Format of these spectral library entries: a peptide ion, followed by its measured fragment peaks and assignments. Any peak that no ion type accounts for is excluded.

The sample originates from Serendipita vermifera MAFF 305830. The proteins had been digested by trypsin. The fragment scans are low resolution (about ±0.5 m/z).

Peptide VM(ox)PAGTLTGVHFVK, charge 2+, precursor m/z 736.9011
247.21, 4 "b2"
530.33, 7 "y4"
604.79, 12 "y12-H2O++"
614.11, 100 "y12++"
728.05, 6 "precursor-H2O++"
787.37, 9 "b8 or y7"
900.51, 5 "y8"
925.46, 3 "b10-H2O"
1001.61, 3 "y9"
1002.74, 2 "y9 isotope"
1058.57, 9 "y10"
1059.59, 3 "y10 isotope"
1080.44, 5 "b11"
1081.57, 2 "b11 isotope"
1208.58, 7 "y12-H2O"
1226.71, 60 "y12"
1326.62, 3 "b13"
Certainty: 0.99